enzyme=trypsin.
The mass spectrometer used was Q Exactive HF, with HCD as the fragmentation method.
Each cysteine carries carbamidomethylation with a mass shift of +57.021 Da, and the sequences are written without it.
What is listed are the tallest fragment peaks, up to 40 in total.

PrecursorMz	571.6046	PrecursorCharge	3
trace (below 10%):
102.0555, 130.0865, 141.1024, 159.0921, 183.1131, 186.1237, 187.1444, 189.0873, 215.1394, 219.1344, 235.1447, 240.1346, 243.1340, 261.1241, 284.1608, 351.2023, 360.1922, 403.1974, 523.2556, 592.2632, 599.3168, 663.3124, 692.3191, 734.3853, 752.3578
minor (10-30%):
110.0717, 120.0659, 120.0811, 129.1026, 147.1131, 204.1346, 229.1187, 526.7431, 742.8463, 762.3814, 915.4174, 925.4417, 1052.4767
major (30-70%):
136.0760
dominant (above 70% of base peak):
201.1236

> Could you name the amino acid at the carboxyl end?
Lysine, symbol K.

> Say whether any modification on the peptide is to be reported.
None.

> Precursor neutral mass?
By the relation M = (m/z − 1.00728) × 3, M is 1711.792 Da.

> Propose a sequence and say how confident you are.
DLTSIMHYENSAFGK
Conf.: confident
Could also be: none found

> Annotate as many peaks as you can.
  102.0555 imm E
  110.0717 imm H
  120.0811 imm F
  129.1026 y1-H2O
  130.0865 y1-NH3
  136.0760 imm Y
  147.1131 y1
  186.1237 y2-H2O
  187.1444 LT-CO internal
  189.0873 TS internal
  201.1236 a2
  204.1346 y2
  215.1394 LT internal
  229.1187 b2
  351.2023 y3
  526.7431 y9(2+)
  592.2632 y10(2+)
  692.3191 y12(2+)
  742.8463 y13(2+)
  752.3578 y7
  915.4174 y8
  1052.4767 y9

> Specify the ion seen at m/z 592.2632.
That peak, m/z 592.2632, is y10(2+): the last 10 residues (MHYENSAFGK), charge 2+.

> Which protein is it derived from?
Metalloendopeptidase (LOC116290089, A0A6P8HBG8, Actinia tenebrosa), residues 232 to 246.

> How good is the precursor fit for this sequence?
Error +2.6 ppm vs. calculated m/z 571.6031.